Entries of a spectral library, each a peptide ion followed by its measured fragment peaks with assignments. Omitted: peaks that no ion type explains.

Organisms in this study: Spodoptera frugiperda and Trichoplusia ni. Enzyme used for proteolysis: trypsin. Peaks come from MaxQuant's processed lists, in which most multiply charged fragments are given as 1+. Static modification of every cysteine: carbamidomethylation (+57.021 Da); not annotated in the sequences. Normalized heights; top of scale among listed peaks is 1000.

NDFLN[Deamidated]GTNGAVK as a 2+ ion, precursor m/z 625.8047
120.081 Th, 1000 "immonium F"
129.102 Th, 400 "y1-H2O"
130.086 Th, 190 "y1-NH3"
147.113 Th, 340 "y1"
202.082 Th, 271 "a2"
230.077 Th, 711 "b2"
246.181 Th, 81 "y2"
359.135 Th, 68 "b3-H2O"
360.118 Th, 117 "b3-NH3"
374.241 Th, 110 "y4"
377.145 Th, 561 "b3"
646.351 Th, 222 "y7"
744.355 Th, 76 "y8-NH3"
761.377 Th, 563 "y8"
874.460 Th, 242 "y9"
Estimated probability: 95%
Other candidates: NDFLNGTN[Deamidated]GAVK 5%

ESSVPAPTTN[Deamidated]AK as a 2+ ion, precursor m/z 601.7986
129.102 Th, 200 "y1-H2O"
130.086 Th, 70 "y1-NH3"
141.102 Th, 225 "internal PA-CO"
147.113 Th, 105 "y1"
159.113 Th, 176 "internal SV-CO"
169.097 Th, 152 "internal PA"
187.108 Th, 53 "internal SV"
189.087 Th, 71 "a2"
199.071 Th, 146 "b2-H2O"
199.108 Th, 49 "internal PT"
217.082 Th, 91 "b2"
218.150 Th, 124 "y2"
286.104 Th, 575 "b3-H2O"
304.114 Th, 148 "b3"
315.166 Th, 29 "y3-H2O"
333.176 Th, 58 "y3"
385.173 Th, 79 "b4-H2O"
415.182 Th, 251 "internal PTTN[Deamidated]"
434.225 Th, 110 "y4"
486.219 Th, 89 "internal PTTN[Deamidated]A"
535.273 Th, 50 "y5"
583.273 Th, 93 "internal PAPTTN[Deamidated]"
614.315 Th, 97 "y6-H2O"
632.325 Th, 822 "y6"
703.362 Th, 134 "y7"
782.404 Th, 67 "y8-H2O"
800.415 Th, 1000 "y8"
Estimated probability: 95%

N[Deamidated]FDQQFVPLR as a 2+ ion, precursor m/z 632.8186
120.081 Th, 172 "immonium F"
175.119 Th, 215 "y1"
211.144 Th, 18 "internal PL"
216.098 Th, 77 "internal DQ-CO"
235.108 Th, 545 "a2"
244.093 Th, 107 "internal DQ"
257.125 Th, 27 "internal QQ"
263.103 Th, 205 "b2"
288.203 Th, 23 "y2"
360.118 Th, 27 "b3-H2O"
367.245 Th, 21 "y3-H2O"
368.229 Th, 87 "y3-NH3"
372.151 Th, 58 "internal DQQ"
378.130 Th, 161 "b3"
385.256 Th, 1000 "y3"
484.324 Th, 276 "y4"
488.176 Th, 17 "b4-H2O"
489.164 Th, 37 "b4-NH3"
506.188 Th, 62 "b4"
519.219 Th, 44 "internal FDQQ"
617.221 Th, 31 "b5-NH3"
742.427 Th, 62 "y6-NH3"
759.451 Th, 365 "y6"
764.286 Th, 15 "b6-NH3"
781.314 Th, 33 "b6"
870.483 Th, 105 "y7-NH3"
887.509 Th, 165 "y7"
985.511 Th, 52 "y8-NH3"
1002.536 Th, 255 "y8"
1149.607 Th, 21 "y9"
Estimated probability: 99%